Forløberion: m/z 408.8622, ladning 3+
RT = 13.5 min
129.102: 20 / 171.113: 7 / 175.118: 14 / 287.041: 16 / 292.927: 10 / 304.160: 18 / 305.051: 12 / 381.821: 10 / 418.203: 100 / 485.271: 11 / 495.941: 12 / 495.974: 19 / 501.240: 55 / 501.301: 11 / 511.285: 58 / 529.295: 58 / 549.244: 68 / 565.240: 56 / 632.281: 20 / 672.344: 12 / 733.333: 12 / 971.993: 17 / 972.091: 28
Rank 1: KVAETMM[Oxidation]NER
P(correct): 0.65
Lower-ranked matches: KVAETM[Oxidation]MNER, 0.30
The site of the modification is ambiguous.
Protein match: Kinesin-like protein (SS50377_14110, V6LQY3); Location: 201-210; Species: Spironucleus salmonicida; Measured neutral mass: 1223.565 Da
Fragment assignments for the leading candidate: 171.113 int(VA), 175.118 y1, 304.160 y2, 418.203 y3, 501.240 y4-CH4SO, 501.301 a5, 511.285 b5-H2O, 529.295 b5, 565.240 y4, 632.281 y5-CH4SO

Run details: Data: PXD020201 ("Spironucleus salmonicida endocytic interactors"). The specimen is from Spironucleus salmonicida. Sample details: extract: native anti-HA co-immunoprecipitation eluate. Proteins were subjected to digestion with trypsin. The data come from Orbitrap Fusion Lumos.